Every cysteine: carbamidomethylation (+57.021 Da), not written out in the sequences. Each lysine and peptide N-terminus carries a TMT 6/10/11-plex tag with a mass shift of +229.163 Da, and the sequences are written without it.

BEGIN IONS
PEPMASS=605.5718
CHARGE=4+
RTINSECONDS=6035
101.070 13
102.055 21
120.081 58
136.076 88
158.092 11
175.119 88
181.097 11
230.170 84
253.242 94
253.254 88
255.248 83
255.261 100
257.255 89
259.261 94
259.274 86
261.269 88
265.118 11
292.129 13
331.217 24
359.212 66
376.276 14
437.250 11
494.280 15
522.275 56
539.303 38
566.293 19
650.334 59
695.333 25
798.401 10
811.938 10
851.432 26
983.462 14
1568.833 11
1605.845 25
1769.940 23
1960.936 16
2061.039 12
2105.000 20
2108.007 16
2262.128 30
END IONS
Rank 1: EYQFGEIKDREEYVR (confidence 99%)
Theoretical neutral mass: 2418.2585 Da; Precursor mass error: -0.2 ppm; Share of listed intensity explained: 46%; Precursor neutral mass: 2418.258 Da
Assigned peaks: 175.12 (y1), 136.08 (imm Y), 230.17 (intact tag), 359.21 (b1), 650.33 (b3), 120.08 (imm F), 522.28 (b2), 851.43 (y6), 1605.85 (y11-NH3), 695.33 (y5), 331.22 (a1), 1769.94 (y12), 102.06 (imm E), 566.29 (y4), 494.28 (a2), 983.46 (b6), 101.07 (imm Q), 2061.04 (y14), 158.09 (y1-NH3), 437.25 (y3), 1568.83 (b9), 811.94 (y11(2+))

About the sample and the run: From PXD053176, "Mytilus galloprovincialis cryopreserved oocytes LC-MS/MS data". The sample is from Mytilus galloprovincialis. Experimental condition: material: oocytes; multiplexed conditions: seawater control, DMSO 1.5 M, ethylene glycol 1.5 M, each cryoprotectant with flash freezing or monitored slow freezing; fraction: 3. Protease for the digest: trypsin. The instrument used was LTQ Orbitrap Elite.